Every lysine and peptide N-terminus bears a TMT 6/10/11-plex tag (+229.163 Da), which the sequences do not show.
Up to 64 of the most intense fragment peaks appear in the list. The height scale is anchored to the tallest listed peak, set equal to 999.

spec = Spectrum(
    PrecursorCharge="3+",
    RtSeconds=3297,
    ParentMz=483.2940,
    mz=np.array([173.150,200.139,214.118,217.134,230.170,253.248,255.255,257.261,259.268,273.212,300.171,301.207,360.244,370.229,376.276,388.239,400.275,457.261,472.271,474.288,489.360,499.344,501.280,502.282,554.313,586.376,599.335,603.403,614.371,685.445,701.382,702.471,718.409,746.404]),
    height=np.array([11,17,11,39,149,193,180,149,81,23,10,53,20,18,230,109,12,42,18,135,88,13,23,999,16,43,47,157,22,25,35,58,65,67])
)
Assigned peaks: 502.282 = b3, 376.276 = y1, 603.403 = y3, 230.170 = cleaved tag, 474.288 = a3, 388.239 = b2, 489.360 = y2, 746.404 = b5, 718.409 = a5, 702.471 = y4, 301.207 = b1, 599.335 = b4, 586.376 = y3-NH3, 685.445 = y4-NH3, 273.212 = a1, 360.244 = a2, 370.229 = b2-H2O, 214.118 = internal VN
Peptide: ASNPFVNLK (99%)
Molecular formula: C61[13C]8H112N14[15N]2O17
Calculated mass: 1446.8600 Da
Mass error: +0.1 ppm
Cleavages seen: 8 of 8
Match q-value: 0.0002
Precursor neutral mass: 1446.860 Da
Order not fixed by the main ion series: none

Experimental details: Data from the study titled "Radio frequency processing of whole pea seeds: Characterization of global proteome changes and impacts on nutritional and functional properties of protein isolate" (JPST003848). Sampled organism(s): Lathyrus oleraceus subsp. oleraceus. Sample conditions: material: seed protein isolate. Digested with trypsin. Tandem mass spectra were obtained on Q Exactive.